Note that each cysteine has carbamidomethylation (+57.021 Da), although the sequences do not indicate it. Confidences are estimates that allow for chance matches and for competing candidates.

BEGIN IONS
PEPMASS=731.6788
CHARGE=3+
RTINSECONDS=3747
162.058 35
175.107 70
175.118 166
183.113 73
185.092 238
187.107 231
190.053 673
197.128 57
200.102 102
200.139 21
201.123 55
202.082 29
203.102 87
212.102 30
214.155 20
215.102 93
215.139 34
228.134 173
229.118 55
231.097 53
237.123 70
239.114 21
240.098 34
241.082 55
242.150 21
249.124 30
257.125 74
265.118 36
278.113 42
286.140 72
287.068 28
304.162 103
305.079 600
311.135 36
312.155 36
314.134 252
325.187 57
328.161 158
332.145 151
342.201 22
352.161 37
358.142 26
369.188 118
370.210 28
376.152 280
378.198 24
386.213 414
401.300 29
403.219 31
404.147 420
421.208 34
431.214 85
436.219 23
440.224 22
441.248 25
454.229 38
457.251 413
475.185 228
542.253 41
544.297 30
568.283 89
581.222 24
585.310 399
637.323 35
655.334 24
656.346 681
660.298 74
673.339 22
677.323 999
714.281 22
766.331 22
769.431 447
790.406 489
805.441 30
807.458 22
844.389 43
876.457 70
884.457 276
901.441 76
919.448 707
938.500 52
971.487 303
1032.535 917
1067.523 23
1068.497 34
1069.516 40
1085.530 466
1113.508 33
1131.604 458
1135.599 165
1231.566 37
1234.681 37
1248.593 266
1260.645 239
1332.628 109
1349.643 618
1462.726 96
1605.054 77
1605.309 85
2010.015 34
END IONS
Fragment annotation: 175.118 [y1 +R], 386.213 [y3 +PN], 457.251 [y4 +A], 585.310 [y5 +Q], 656.346 [y6 +A], 769.431 [y7 +L], 884.457 [y8 +D], 971.487 [y9 +S], 1085.530 [y10 +N], 1248.593 [y11 +Y], 1349.643 [y12 +T], 1462.726 [y13 +I], 190.053 [b1 +(ac)-M(ox)], 305.079 [b2 +D], 404.147 [b3 +V], 475.185 [b4 +A], 844.389 [b7 +QQI], 369.188 [y3-NH3], 440.224 [y4-NH3], 568.283 [y5-NH3], 1067.523 [y10-H2O], 1068.497 [y10-NH3], 1231.566 [y11-NH3], 241.082 [b2-CH4SO], 287.068 [b2-H2O], 714.281 [b6-NH3], 162.058 [a1], 376.152 [a3], 187.107 [internal DV-CO], 197.128 [internal IT-H2O], 200.102 [internal AQ], 201.123 [internal DL-CO], 202.082 [internal NS], 212.102 [internal PN], 214.155 [internal QI-CO], 215.102 [internal DV], 215.139 [internal IT], 229.118 [internal DL], 237.123 [internal TY-CO], 242.150 [internal QI], 257.125 [internal QQ], 265.118 [internal TY], 278.113 [internal YN], 286.140 [internal DVA], 328.161 [internal AQQ], 370.210 [internal QQI], 441.248 [internal AQQI]
Ranked matches:
* (ac)-M(ox)DVAQQITYNSDLAQAPNR: 0.99
Modifications: acetylation on the N-terminus and oxidation on M1; Precursor error: -1.0 ppm; Bonds covered: 16 of 18; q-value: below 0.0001; Protein: Putative guanine nucleotide-binding protein beta 1, 4 (G protein beta1, 4) (G4VTR5); Organism: Schistosoma mansoni; Order not shown by the fragments: P17-N18
Probable second peptide in the scan: TTEVLEIPFEER [z=2] - 203.102 [b2], 304.162 [y2], 332.145 [b3], 431.214 [b4], 544.297 [b5], 673.339 [b6], 677.323 [y5], 790.406 [y6], 919.448 [y7], 1032.535 [y8], 1131.604 [y9], 1260.645 [y10]

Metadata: Sample species: Schistosoma mansoni. The sample: material: esophageal fragment of adult worm; time: adult, 45 days after mouse infection. The sample was digested using trypsin. The instrument in this experiment was Q Exactive HF.